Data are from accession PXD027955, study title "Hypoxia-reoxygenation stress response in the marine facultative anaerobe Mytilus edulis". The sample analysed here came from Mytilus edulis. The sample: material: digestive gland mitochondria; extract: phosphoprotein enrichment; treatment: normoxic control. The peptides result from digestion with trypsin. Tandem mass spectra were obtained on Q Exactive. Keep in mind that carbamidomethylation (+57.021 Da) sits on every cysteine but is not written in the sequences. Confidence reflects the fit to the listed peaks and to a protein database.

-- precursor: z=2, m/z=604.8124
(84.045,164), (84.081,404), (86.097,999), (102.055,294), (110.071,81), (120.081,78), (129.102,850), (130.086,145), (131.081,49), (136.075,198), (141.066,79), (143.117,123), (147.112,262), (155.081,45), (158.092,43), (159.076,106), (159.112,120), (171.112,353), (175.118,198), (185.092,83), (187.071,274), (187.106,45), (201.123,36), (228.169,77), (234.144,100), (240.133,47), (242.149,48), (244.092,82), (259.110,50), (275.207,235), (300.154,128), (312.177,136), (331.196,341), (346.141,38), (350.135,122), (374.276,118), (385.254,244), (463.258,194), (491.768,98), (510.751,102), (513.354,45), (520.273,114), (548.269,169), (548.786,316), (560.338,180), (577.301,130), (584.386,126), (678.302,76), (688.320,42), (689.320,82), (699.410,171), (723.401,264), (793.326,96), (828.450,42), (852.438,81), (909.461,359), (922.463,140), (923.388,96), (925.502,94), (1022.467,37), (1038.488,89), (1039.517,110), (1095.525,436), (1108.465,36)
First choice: LGEGEYGEVKK (0.99)
Modifications: none
Elemental formula: C53H85N13O19
Monoisotopic mass: 1207.6085 Da
Precursor mass error: +1.5 ppm
Backbone bonds with an ion: 9 of 10
Measured neutral mass: 1207.610 Da
Order taken from the database: G7-E8
Fragment ions:
(84.045,164) "imm. E-H2O", (84.081,404) "imm. K-NH3", (86.097,999) "imm. L/I", (102.055,294) "imm. E", (110.071,81) "unassigned", (120.081,78) "unassigned", (129.102,850) "y_1-H2O", (130.086,145) "y_1-NH3", (131.081,49) "unassigned", (136.075,198) "imm. Y", (141.066,79) "unassigned", (143.117,123) "a_2", (147.112,262) "y_1", (155.081,45) "unassigned", (158.092,43) "unassigned", (159.076,106) "unassigned", (159.112,120) "unassigned", (171.112,353) "b_2", (175.118,198) "unassigned", (185.092,83) "unassigned", (187.071,274) "unassigned", (187.106,45) "unassigned", (201.123,36) "unassigned", (228.169,77) "unassigned", (234.144,100) "unassigned", (240.133,47) "unassigned", (242.149,48) "unassigned", (244.092,82) "int(GEG)", (259.110,50) "unassigned", (275.207,235) "y_2", (300.154,128) "b_3", (312.177,136) "unassigned", (331.196,341) "unassigned", (346.141,38) "unassigned", (350.135,122) "int(GEY)", (374.276,118) "y_3", (385.254,244) "unassigned", (463.258,194) "unassigned", (491.768,98) "unassigned", (510.751,102) "y_9-H2O++", (513.354,45) "unassigned", (520.273,114) "unassigned", (548.269,169) "y_10++", (548.786,316) "unassigned", (560.338,180) "y_5", (577.301,130) "unassigned", (584.386,126) "unassigned", (678.302,76) "unassigned", (688.320,42) "unassigned", (689.320,82) "unassigned", (699.410,171) "unassigned", (723.401,264) "y_6", (793.326,96) "unassigned", (828.450,42) "unassigned", (852.438,81) "y_7", (909.461,359) "y_8", (922.463,140) "unassigned", (923.388,96) "unassigned", (925.502,94) "unassigned", (1022.467,37) "unassigned", (1038.488,89) "unassigned", (1039.517,110) "unassigned", (1095.525,436) "y_10", (1108.465,36) "unassigned"